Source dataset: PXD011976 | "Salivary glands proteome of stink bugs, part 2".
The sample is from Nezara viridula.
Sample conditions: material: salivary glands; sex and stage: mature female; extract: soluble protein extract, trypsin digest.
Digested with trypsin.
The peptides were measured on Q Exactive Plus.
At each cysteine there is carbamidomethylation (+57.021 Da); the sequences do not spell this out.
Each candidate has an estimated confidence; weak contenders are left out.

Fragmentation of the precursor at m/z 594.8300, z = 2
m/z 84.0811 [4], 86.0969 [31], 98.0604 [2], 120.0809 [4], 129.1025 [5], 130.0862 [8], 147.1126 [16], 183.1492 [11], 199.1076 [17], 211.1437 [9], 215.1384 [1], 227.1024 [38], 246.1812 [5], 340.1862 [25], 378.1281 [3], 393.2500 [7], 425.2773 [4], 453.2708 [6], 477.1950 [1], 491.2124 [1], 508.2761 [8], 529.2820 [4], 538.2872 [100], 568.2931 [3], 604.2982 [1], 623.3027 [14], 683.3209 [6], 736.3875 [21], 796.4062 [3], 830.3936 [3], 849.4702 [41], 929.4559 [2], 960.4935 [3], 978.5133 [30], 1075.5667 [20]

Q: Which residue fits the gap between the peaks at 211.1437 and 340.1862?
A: With a residue mass of 129.0426, glutamate (E) matches the gap of 129.0425.

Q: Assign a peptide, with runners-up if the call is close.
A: IPELIDDFVK (almost certain)

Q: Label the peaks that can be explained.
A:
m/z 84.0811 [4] K-17 immonium, 86.0969 [31] L/I immonium, 98.0604 [2] unknown, 120.0809 [4] F immonium, 129.1025 [5] y(1)-18, 130.0862 [8] y(1)-17, 147.1126 [16] y(1), 183.1492 [11] a(2), 199.1076 [17] internal PE-28, 211.1437 [9] b(2), 215.1384 [1] unknown, 227.1024 [38] internal PE, 246.1812 [5] y(2), 340.1862 [25] b(3), 378.1281 [3] internal DDF, 393.2500 [7] y(3), 425.2773 [4] a(4), 453.2708 [6] b(4), 477.1950 [1] internal DDFV, 491.2124 [1] internal IDDF, 508.2761 [8] y(4), 529.2820 [4] y(9)-18^2, 538.2872 [100] y(9)^2, 568.2931 [3] internal PELID, 604.2982 [1] unknown, 623.3027 [14] y(5), 683.3209 [6] internal PELIDD, 736.3875 [21] y(6), 796.4062 [3] b(7), 830.3936 [3] unknown, 849.4702 [41] y(7), 929.4559 [2] unknown, 960.4935 [3] unknown, 978.5133 [30] y(8), 1075.5667 [20] y(9)